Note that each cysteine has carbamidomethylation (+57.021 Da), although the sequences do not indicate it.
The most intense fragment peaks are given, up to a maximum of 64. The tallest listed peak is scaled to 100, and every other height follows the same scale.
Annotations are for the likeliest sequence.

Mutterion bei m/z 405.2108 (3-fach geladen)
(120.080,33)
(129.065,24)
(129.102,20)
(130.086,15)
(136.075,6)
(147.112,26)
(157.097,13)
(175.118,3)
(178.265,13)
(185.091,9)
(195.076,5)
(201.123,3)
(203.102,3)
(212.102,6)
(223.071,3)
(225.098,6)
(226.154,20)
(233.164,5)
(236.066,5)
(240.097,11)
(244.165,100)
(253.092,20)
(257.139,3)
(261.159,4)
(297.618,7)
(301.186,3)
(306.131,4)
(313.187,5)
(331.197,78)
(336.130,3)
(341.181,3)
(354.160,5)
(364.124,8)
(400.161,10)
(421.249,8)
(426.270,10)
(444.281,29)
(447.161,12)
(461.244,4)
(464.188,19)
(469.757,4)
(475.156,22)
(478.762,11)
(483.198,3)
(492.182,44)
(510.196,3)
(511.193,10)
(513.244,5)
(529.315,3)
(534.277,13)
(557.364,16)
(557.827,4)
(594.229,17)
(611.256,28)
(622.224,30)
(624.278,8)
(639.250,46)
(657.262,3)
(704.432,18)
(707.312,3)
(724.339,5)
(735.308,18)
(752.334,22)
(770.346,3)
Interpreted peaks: 244.165: y2, 331.197: y3, 639.250: b5-H2O, 492.182: b4-H2O, 120.080: imm F, 444.281: y4, 147.112: y1, 752.334: b6-H2O, 253.092: internal DH, 129.102: y1-H2O, 226.154: y2-H2O, 704.432: y6, 557.364: y5, 130.086: y1-NH3, 534.277: y9-NH3 2+, 157.097: y3-H2O 2+, 478.762: y8 2+, 240.097: b2-H2O, 400.161: internal DHF, 426.270: y4-H2O, 185.091: internal SP, 421.249: y7 2+, 225.098: internal DH-CO, 513.244: internal DHFL, 233.164: internal FL-CO, 313.187: y3-H2O, 469.757: y8-H2O 2+, 261.159: internal FL, 201.123: internal IS, 510.196: b4, 770.346: b6, 657.262: b5
Proposed sequence: EQDHFLISPK
ID confidence: confident, 99%
PTMs: none
Calculated monoisotopic mass: 1212.6139 Da
Mass error: -2.7 ppm
Cleavages seen: 8 of 9

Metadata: Sample conditions: organism: Papio (baboon). Cleaved with trypsin. Acquired on Orbitrap Fusion Lumos with HCD.